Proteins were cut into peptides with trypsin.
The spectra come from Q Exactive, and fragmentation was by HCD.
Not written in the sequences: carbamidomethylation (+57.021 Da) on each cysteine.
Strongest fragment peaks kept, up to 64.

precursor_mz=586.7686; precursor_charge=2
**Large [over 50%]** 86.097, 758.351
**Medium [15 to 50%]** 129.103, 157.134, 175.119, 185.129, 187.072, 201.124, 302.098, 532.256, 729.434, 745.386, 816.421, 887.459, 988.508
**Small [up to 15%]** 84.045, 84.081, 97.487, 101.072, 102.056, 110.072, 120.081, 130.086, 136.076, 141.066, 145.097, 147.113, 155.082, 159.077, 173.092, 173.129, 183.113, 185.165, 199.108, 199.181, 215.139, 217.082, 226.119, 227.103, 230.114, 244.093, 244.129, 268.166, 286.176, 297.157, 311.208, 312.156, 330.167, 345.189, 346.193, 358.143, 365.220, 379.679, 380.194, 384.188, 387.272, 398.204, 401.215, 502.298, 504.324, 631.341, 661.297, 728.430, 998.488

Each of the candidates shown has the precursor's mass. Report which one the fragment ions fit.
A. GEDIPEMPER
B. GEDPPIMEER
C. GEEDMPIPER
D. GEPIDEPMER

A fits best.

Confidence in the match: 99%
Annotated peaks: 84.045 is immonium E-H2O, 86.097 is immonium L/I, 102.056 is immonium E, 159.077 is a2, 175.119 is y1, 187.072 is b2, 302.098 is b3, 358.143 is int(PEM), 379.679 is y6²⁺, 384.188 is y3-NH3, 401.215 is y3, 532.256 is y4, 661.297 is y5, 758.351 is y6